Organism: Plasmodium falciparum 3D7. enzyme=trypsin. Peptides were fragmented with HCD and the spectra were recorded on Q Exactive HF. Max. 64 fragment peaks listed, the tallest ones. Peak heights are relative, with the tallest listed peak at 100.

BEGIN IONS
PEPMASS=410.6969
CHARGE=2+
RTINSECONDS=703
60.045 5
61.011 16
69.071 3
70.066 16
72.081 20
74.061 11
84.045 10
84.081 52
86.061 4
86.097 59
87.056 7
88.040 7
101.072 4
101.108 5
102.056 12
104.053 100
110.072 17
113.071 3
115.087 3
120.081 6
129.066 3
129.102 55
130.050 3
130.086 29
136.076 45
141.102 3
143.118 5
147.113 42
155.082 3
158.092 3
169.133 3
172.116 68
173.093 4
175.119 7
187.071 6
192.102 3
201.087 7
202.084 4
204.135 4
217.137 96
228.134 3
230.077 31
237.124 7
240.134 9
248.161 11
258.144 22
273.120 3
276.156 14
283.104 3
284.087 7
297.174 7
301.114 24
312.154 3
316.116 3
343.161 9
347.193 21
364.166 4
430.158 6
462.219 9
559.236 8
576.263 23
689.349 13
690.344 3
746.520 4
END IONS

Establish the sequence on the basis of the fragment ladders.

The neutral mass is 819.379 Da for the 2+ precursor at m/z 410.6969.

We read the y series from the C-terminus, starting from water plus a proton (19.018):
y1 147.113: +128.095 = K
y2 276.156: +129.043 = E
y3 347.193: +71.037 = A
y4 462.219: +115.026 = D
y5 576.263: +114.044 = N
y6 689.349: +113.086 = L/I
Difference between MH+ and the last y ion: 131.04 = M

Matched peptide: MINDAEK. Calculated mass: 819.380 Da. The steps do not tell L from I, so the letters chosen there are not shown by the ladders.

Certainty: 99%
Fragment assignments: {"84.045": "E-H2O immonium", "84.081": "K-NH3 immonium", "86.097": "L/I immonium", "87.056": "N immonium", "88.040": "D immonium", "101.108": "K immonium", "102.056": "E immonium", "104.053": "M immonium", "129.102": "y_1-H2O", "130.086": "y_1-NH3", "147.113": "y_1", "173.093": "AE-CO internal", "187.071": "DA internal", "201.087": "AE internal", "202.084": "ND-CO internal", "217.137": "a_2", "228.134": "IN internal", "230.077": "ND internal", "258.144": "y_2-H2O", "276.156": "y_2", "301.114": "NDA internal", "316.116": "DAE internal", "343.161": "IND internal", "347.193": "y_3", "430.158": "NDAE internal", "462.219": "y_4", "559.236": "y_5-NH3", "576.263": "y_5", "689.349": "y_6"}